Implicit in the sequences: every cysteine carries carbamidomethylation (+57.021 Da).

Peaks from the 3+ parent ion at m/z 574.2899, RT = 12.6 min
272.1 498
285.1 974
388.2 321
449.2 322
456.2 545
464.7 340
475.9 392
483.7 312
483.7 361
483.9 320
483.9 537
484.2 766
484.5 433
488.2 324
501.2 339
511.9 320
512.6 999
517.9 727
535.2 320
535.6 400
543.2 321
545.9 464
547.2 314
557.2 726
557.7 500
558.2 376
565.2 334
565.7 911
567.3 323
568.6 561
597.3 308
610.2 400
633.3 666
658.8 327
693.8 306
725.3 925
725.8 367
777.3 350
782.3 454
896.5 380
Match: VATPEQAQEVHEQVR, tentative, 60%; or none of these, tentative, 40%
Marked peaks: 272.1 b3 | 449.2 y7^2 | 568.6 p-H2O^3 | 725.3 y12^2 | 896.5 y7

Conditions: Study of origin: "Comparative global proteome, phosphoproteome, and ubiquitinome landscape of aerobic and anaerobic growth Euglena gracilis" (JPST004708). Sample: Euglena gracilis. The digestion used trypsin. Fragment m/z values are accurate only to about 0.5.